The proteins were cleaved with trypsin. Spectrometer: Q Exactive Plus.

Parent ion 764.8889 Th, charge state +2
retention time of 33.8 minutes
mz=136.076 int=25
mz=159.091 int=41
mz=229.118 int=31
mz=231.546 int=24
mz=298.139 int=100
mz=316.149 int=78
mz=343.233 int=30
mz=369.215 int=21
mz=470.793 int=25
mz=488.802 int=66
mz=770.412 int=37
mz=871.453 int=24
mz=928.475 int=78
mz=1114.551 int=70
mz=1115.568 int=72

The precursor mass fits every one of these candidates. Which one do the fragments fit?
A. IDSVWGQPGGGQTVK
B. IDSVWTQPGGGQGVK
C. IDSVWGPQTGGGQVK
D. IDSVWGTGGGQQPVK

Candidate D. Count of matched b and y ions: 5 for A, 4 for B, 5 for C and 7 for D.

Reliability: confident
Peaks accounted for: 298.139: b3-H2O; 316.149: b3; 928.475: y10; 1114.551: y11; 159.091: immonium W; 770.412: y8; 229.118: b2; 343.233: y3; 871.453: y9